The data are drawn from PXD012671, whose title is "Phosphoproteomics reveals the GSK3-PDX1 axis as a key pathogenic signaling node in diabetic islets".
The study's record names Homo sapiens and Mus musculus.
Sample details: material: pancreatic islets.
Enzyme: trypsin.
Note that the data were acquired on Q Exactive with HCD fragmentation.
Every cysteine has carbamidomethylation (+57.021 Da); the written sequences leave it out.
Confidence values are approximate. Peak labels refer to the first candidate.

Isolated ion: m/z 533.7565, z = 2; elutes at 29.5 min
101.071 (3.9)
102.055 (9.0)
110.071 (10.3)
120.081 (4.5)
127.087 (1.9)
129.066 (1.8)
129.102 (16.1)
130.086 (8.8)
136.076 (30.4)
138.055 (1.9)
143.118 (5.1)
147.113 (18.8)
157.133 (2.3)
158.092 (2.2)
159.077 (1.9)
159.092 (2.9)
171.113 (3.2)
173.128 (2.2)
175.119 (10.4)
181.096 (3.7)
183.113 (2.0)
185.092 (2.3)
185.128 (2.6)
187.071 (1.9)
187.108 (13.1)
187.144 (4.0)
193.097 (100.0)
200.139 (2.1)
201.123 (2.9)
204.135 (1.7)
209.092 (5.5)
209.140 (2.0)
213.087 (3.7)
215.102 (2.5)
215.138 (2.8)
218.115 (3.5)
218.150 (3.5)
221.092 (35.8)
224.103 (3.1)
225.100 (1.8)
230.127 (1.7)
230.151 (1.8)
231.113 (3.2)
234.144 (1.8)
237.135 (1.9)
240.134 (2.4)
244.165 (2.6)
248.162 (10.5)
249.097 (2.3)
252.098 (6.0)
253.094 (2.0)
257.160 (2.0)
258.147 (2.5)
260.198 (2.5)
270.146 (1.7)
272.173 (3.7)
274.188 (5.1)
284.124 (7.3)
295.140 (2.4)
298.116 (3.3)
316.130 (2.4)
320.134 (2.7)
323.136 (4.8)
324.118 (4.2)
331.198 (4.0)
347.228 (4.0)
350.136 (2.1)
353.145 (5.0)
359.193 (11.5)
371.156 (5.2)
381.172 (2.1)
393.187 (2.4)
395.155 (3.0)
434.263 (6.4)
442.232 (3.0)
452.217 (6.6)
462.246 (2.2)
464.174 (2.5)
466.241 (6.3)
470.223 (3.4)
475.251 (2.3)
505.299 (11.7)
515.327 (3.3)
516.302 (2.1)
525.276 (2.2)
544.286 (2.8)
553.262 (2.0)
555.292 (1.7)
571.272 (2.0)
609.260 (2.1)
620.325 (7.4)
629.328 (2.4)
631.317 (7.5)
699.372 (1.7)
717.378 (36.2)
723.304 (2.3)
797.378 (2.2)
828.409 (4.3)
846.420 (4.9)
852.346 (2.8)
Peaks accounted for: 147.113 y_1 | 248.162 y_2 | 347.228 y_3 | 434.263 y_4 | 505.299 y_5 | 620.325 y_6 | 717.378 y_7 | 359.193 y_7 2+ | 846.420 y_8 | 221.092 b_2 | 350.136 b_3 | 129.102 y_1-H2O | 130.086 y_1-NH3 | 230.151 y_2-H2O | 699.372 y_7-H2O | 828.409 y_8-H2O | 193.097 a_2 | 159.077 internal-AS | 173.128 internal-VT-CO | 183.113 internal-VT-H2O | 185.092 internal-PD-CO | 187.071 internal-DA | 187.108 internal-SV | 201.123 internal-VT | 213.087 internal-PD | 240.134 internal-ASV-H2O | 258.147 internal-ASV | 284.124 internal-PDA | 371.156 internal-PDAS | 470.223 internal-PDASV | 571.272 internal-PDASVT | 102.055 imm(E) | 136.076 imm(Y)
ID: GYEPDASVTK (firm)
Formula: C46H71N11O18; Theoretical neutral mass: 1065.4979 Da; Precursor mass error: +0.6 ppm; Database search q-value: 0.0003; Protein: Ornithine transcarbamylase, mitochondrial (OTC, P00480); Neutral mass: 1065.498 Da